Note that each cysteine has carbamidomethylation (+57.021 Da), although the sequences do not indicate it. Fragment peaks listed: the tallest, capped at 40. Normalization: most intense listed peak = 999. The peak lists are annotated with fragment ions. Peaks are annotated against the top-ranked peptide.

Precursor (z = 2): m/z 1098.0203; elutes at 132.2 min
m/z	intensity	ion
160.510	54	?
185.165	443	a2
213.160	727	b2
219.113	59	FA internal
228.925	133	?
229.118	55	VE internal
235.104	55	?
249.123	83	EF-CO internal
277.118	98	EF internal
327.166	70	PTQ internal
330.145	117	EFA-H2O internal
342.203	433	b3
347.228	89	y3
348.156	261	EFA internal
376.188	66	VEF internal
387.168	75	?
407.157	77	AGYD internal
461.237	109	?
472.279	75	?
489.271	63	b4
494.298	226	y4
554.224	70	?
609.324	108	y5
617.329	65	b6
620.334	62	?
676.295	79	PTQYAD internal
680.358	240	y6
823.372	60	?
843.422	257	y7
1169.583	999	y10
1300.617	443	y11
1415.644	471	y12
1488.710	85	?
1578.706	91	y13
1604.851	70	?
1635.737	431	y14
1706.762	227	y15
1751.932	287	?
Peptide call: LVEFAGYDMPTQYADFSIK
Reliability: high
Could also be: n/a
PTMs: none; Elemental formula: C102H147N21O31S; Calculated monoisotopic mass: 2194.0293 Da; Explained intensity: 85%; Cleavages seen: 13 of 18; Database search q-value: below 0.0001; From protein: Aminomethyltransferase (gcst-1, Q22968); Location: 41-59; Neutral mass: 2194.026 Da

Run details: Species: Caenorhabditis elegans. Sample details: material: whole animals, neuronal proteins labelled by TurboID; genotype: pan-neuronal pkc-1(A160E) gain of function; pan-neuronal TurboID; time: young adult; extract: streptavidin-enriched proteins, total peptides. Proteins were cut into peptides with trypsin. MS2 spectra: HCD, acquired on Q Exactive HF.